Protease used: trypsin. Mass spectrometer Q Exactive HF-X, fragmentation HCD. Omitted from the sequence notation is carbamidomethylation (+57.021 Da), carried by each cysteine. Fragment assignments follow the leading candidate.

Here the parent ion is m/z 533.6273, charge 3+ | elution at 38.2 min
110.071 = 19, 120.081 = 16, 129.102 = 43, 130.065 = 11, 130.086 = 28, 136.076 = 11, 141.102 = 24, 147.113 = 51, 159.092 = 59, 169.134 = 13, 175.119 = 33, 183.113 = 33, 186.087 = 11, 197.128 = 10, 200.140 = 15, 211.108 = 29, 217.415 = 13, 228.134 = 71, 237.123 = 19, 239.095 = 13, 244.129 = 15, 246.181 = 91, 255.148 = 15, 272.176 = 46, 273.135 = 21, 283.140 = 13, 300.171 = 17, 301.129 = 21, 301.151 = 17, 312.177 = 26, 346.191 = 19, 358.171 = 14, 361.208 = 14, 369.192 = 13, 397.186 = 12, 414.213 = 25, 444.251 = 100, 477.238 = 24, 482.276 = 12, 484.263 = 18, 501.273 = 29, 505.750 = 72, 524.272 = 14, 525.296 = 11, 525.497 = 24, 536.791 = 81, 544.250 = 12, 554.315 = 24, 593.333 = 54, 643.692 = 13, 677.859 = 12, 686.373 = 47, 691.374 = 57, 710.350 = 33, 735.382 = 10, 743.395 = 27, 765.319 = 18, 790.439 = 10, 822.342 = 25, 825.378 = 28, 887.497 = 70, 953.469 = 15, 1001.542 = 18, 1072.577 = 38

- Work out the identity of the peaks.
  110.071 -> Imm-H; 159.092 -> Imm-W; 169.134 -> internal PV-CO; 175.119 -> y1; 186.087 -> internal AN; 197.128 -> internal PV; 200.140 -> a2; 211.108 -> b2-NH3; 228.134 -> b2; 272.176 -> internal WI-CO; 273.135 -> internal NW-CO; 283.140 -> internal ANP; 300.171 -> internal WI; 301.129 -> internal NW; 312.177 -> y2; 346.191 -> y4++; 397.186 -> b3-NH3; 414.213 -> b3; 444.251 -> y6++; 501.273 -> y7++; 536.791 -> y8++; 554.315 -> y3; 593.333 -> y9++; 677.859 -> y10-NH3++; 686.373 -> y10++; 691.374 -> y4; 743.395 -> y11++; 790.439 -> y5; 887.497 -> y6; 1001.542 -> y7; 1072.577 -> y8

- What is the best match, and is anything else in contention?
  * INWIANPVHK[GG]HR - 0.99